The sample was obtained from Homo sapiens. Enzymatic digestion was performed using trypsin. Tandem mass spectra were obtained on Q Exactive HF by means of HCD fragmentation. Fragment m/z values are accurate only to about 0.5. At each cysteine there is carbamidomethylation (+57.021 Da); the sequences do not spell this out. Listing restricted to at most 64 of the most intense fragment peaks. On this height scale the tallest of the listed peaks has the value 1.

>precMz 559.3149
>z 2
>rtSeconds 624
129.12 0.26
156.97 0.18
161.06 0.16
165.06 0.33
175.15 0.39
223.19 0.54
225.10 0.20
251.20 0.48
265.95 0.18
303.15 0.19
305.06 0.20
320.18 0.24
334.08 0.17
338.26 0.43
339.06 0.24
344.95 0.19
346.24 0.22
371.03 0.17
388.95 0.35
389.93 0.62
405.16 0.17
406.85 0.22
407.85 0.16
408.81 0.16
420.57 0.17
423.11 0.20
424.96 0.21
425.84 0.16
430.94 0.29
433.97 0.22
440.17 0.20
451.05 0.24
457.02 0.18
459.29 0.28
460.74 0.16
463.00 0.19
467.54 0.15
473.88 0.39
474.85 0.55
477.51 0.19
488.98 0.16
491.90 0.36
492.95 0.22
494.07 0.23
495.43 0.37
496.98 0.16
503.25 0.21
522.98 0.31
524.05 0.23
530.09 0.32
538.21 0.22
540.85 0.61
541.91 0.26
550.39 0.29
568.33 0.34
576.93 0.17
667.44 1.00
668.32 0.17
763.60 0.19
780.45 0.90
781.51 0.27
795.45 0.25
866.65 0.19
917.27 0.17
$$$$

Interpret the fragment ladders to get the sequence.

Precursor m/z 559.3149, charge 2+, neutral mass 1116.615 Da.

y series | from C-terminus | start H2O + H+ (19.018):
y1 175.15: +156.13 = R
y2 303.15: +128.00 = K/Q
y3 440.17: +137.02 = H
y4 568.33: +128.16 = K/Q
y5 667.44: +99.11 = V
y6 780.45: +113.01 = L/I
Interval from the last y ion to the full peptide (MH+): 337.17 = an unassigned stretch

Result: (337.17 Da)LV(K/Q)H(K/Q)R, incomplete where a mass is shown. Mass does not tell L from I, so L stands for either.

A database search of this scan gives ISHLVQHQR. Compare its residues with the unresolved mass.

The gap of 337.17 is ISH, calculated 337.175.
Whole peptide: calculated 1116.615 Da, measured 1116.615.

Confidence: 0.99
Labelled peaks:
175.15  y1
303.15  y2
440.17  y3
568.33  y4
667.44  y5
780.45  y6
459.29  y7(2+)
338.26  b3
320.18  b3-H2O
668.32  y5+i
781.51  y6+i